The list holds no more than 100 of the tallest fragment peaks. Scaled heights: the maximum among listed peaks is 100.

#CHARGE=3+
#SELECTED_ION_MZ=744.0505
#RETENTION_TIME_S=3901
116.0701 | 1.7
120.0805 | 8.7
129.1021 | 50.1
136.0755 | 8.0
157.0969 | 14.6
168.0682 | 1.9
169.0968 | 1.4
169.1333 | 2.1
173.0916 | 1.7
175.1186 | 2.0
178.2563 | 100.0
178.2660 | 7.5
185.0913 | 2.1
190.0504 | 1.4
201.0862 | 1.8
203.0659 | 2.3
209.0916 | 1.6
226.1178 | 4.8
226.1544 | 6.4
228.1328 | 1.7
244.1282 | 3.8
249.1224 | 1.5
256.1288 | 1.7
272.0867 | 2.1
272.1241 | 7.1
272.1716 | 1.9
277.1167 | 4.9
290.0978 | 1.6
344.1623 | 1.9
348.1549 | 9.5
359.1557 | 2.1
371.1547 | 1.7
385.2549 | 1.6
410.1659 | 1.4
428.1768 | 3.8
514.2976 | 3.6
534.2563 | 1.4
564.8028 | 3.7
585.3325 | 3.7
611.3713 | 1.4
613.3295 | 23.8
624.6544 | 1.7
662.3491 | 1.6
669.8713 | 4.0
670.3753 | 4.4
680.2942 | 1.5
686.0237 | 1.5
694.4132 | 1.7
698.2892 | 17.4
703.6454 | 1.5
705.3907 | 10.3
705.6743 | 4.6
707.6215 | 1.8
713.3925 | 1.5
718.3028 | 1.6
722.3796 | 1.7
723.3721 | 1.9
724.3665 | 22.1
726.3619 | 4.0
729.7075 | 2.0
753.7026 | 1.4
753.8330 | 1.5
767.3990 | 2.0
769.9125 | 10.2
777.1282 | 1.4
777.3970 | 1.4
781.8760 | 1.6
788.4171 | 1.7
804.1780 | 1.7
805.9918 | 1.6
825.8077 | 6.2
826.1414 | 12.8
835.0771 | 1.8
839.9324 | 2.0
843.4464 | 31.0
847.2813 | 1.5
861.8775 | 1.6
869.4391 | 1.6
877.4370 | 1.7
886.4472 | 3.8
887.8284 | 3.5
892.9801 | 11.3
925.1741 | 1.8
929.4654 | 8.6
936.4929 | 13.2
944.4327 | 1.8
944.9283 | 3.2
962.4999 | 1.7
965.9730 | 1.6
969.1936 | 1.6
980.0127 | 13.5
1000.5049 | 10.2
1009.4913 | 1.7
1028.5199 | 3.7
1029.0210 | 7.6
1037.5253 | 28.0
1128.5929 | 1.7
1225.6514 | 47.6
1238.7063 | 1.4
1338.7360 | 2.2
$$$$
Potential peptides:
  GVDSSVFEALPKASEQAELPR (very strong, 99%)
Modified residues: none; Monoisotopic mass: 2229.1277 Da; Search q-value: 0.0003; Protein: Out at first protein homolog (OAF, Q86UD1); Observed mass: 2229.130 Da
Interpreted peaks: Imm-F 120.0805, a2 129.1021, b2 157.0969, internal EA-CO 173.0916, y1 175.1186, internal EA 201.0862, internal DS 203.0659, internal PK 226.1544, a3 244.1282, internal FE-CO 249.1224, internal DSS-H2O 272.0867, b3 272.1241, y2 272.1716, internal FE 277.1167, internal DSS 290.0978, internal FEA 348.1549, b4 359.1557, y3 385.2549, b5-H2O 428.1768, y4 514.2976, y10++ 564.8028, y5 585.3325, y11++ 613.3295, y12++ 669.8713, y12++ isotope 670.3753, y13++ 705.3907, y6 713.3925, y14++ 769.9125, y15++ 843.4464, y16++ 892.9801, y8 929.4654, y17++ 936.4929, y18++ 980.0127, y9 1000.5049, b20++ 1028.5199, y19-NH3++ 1029.0210, y19++ 1037.5253, y10 1128.5929, y11 1225.6514, y12 1338.7360

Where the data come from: The material is from Homo sapiens. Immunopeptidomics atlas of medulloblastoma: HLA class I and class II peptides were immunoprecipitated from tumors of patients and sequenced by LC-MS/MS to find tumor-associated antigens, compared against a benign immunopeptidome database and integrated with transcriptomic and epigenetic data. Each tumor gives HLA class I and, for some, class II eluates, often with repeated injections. Experimental condition: material: brain tumor tissue; clinical group: medulloblastoma; extract: HLA class II immunoprecipitation (Tü39 and L243). No digest: the peptides were measured without adding a protease. Fragmentation by HCD; spectra measured on Orbitrap Fusion Lumos.